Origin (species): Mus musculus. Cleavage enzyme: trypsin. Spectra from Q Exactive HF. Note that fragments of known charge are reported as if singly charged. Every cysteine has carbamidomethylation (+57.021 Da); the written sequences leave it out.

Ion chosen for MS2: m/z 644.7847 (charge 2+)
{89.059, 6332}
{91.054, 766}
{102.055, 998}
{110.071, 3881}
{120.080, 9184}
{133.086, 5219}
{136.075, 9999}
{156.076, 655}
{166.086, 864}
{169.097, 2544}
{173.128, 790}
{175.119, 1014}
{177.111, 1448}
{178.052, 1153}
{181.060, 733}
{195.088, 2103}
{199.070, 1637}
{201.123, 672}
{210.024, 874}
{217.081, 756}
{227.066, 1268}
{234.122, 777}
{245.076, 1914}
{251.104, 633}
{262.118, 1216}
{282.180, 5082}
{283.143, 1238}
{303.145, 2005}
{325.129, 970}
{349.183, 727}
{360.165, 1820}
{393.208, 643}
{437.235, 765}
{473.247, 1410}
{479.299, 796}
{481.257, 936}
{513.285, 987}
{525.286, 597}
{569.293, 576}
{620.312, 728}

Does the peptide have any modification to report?
No reportable modification.

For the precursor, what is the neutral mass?
1287.555 Da, where the mass equals 2 times (m/z − 1.00728).

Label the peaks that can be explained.
166.09 -> y1+ | 303.15 -> y2+ | 360.17 -> y3+ | 473.25 -> y4+ | 620.31 -> y5+ | 245.08 -> b2+ | 227.07 -> b2-H2O+ | 102.06 -> a1+ | 217.08 -> a2+ | 195.09 -> int(GH) | 234.12 -> int(FN-CO) | 262.12 -> int(FN) | 110.07 -> immonium H | 120.08 -> immonium F | 136.08 -> immonium Y

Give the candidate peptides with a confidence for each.
EDYFNFLGHF (firm)

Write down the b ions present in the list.
b2.

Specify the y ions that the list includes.
y1, y2, y3, y4 and y5.

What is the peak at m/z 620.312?
The signal at m/z 620.312 corresponds to y5+, namely the last 5 residues (FLGHF), charge 1+.